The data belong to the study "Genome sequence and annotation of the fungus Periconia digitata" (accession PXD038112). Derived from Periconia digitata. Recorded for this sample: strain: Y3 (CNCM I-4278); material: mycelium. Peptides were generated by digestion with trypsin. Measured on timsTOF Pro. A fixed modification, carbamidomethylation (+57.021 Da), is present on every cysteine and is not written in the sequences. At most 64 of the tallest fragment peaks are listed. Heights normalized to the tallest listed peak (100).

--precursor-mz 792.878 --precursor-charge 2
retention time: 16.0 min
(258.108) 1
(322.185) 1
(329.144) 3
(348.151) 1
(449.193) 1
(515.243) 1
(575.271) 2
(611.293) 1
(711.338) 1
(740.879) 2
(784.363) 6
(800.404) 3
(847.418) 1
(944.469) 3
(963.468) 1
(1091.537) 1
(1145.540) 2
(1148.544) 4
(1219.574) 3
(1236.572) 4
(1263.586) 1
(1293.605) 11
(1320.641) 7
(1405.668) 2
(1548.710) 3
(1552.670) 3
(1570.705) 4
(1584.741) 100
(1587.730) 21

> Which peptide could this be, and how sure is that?
YTTAGQYNNHLFR
P(correct): 99%

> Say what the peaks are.
322.185	y2
348.151	b3-H2O
711.338	y12^2
784.363	precursor-NH3^2
800.404	y6
963.468	y7
1091.537	y8
1148.544	y9
1219.574	y10
1263.586	b11
1320.641	y11
1584.741	precursor

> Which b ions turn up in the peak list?
b11.

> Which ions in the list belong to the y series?
y2, y6, y7, y8, y9, y10, y11 and y12.

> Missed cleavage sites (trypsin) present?
The peptide contains none.

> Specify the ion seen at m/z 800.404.
m/z 800.404 is assigned as y6, that is, the last 6 residues (NNHLFR), charge 1+.